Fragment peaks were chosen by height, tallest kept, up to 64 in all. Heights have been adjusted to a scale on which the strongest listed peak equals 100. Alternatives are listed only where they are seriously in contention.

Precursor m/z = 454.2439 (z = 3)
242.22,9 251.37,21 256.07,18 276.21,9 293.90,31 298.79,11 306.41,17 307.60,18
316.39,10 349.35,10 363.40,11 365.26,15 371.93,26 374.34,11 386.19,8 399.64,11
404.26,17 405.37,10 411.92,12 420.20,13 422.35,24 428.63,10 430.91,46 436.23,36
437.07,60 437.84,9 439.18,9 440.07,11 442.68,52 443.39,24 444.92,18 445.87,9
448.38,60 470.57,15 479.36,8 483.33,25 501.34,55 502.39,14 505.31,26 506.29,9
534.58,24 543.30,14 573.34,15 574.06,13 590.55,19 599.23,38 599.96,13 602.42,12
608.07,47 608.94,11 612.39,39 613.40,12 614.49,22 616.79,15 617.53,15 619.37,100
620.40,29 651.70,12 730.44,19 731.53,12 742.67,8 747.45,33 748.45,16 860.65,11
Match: RKTDIQNTQEK, near certain
Error: -0.6 ppm | Intensity explained: 43% | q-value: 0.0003 | Order not shown by the fragments: R1-D4
Assigned peaks:
- y5, 619.37
- parent-H2O+++, 448.38
- b4, 501.34
- b10++, 608.07
- y7++, 430.91
- y6, 747.45
- y5 isotope, 620.40
- b6++, 371.93
- y4, 505.31
- b4-H2O, 483.33
- b5, 614.49
- b4++, 251.37
- y3, 404.26
- y6 isotope, 748.45
- b4 isotope, 502.39
- b9++, 543.30
- y6++, 374.34
- y2, 276.21
- y4 isotope, 506.29
- b8++ or y8-H2O++, 479.36

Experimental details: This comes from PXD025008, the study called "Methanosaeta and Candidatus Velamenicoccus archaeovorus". Peptides were generated by digestion with trypsin. MS2 spectra: CID, acquired on LTQ Orbitrap Velos. Fragment m/z values are accurate only to about 0.5.